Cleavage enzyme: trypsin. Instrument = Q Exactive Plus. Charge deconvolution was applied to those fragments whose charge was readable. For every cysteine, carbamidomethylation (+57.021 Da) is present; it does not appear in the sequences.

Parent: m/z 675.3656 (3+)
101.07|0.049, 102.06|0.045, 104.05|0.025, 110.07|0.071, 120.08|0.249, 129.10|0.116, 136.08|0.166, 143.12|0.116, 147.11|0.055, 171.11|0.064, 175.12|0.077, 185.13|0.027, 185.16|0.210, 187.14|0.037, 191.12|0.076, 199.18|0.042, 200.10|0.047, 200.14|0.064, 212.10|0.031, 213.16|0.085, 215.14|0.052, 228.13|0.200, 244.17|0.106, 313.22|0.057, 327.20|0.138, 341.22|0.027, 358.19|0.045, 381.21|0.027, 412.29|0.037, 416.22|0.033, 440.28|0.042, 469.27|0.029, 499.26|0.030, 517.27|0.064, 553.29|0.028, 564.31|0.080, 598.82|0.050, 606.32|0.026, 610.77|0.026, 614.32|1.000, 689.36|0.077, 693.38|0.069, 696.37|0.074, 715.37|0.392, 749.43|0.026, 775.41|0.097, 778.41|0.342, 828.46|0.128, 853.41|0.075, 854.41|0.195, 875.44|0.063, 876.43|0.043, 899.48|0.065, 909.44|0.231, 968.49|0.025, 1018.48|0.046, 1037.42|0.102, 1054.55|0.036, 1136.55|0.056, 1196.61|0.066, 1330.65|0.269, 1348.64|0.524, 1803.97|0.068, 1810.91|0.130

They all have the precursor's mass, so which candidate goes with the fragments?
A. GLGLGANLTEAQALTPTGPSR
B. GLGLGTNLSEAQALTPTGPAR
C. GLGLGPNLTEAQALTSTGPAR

The peptide is GLGLGANLTEAQALTPTGPSR (A).

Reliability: confident
Labelled peaks:
175.12 → y1
416.22 → y4
517.27 → y5
614.32 → y6
715.37 → y7
358.19 → y7(2+)
828.46 → y8
899.48 → y9
778.41 → y15(2+)
171.11 → b2
228.13 → b3
341.22 → b4
469.27 → b6
1196.61 → b13
200.10 → y4-17(2+)
499.26 → y5-18
143.12 → a2
200.14 → a3
313.22 → a4
185.13 → internal-AL
187.14 → internal-LT-28
215.14 → internal-LT
101.07 → immonium Q
102.06 → immonium E